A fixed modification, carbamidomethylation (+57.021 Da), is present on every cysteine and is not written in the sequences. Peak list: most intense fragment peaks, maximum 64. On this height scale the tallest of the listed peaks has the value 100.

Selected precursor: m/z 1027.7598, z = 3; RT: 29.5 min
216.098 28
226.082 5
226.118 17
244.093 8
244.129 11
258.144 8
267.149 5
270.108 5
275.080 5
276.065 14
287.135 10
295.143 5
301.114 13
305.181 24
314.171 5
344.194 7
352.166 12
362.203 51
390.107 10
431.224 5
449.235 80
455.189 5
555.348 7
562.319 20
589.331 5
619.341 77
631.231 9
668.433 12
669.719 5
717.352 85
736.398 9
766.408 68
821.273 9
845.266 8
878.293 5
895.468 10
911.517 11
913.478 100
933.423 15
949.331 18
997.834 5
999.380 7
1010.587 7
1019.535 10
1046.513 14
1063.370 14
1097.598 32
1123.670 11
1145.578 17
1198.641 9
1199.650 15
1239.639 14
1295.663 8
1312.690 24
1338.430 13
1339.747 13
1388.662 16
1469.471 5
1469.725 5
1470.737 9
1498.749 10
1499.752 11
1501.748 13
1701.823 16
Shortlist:
- GMASM(ox)HCSANCDMNGENTAIFFGLSGTGK (0.60)
- GM(ox)ASMHCSANCDMNGENTAIFFGLSGTGK (0.35)
Positional isomers that this scan does not fully resolve.
Precursor neutral mass: 3080.258 Da
Matched peaks, taking the likeliest candidate: 913.478: y9; 449.235: y5; 619.341: y7; 766.408: y8; 362.203: y4; 1097.598: y11; 216.098: internal NT; 305.181: y3; 1312.690: y13; 562.319: y6; 949.331: b9; 1063.370: b10; 276.065: internal CD; 1338.430: b12; 301.114: internal NGE; 352.166: internal FFG; 1499.752: y15 isotope; 390.107: internal NCD; 1498.749: y15; 287.135: internal NTA; 895.468: y9-H2O; 1198.641: y12; 631.231: b6; 244.093: internal EN; 1295.663: y13-NH3; 258.144: internal GLS; 999.380: b10-CH4SO; 344.194: y4-H2O; 226.082: internal EN-H2O; 275.080: internal NC; 431.224: y5-H2O; 878.293: b8; 295.143: internal FF; 1469.471: b13; 267.149: internal FF-CO; 669.719: b12^2

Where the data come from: The protease used was trypsin. Spectra from Q Exactive, fragmentation method HCD.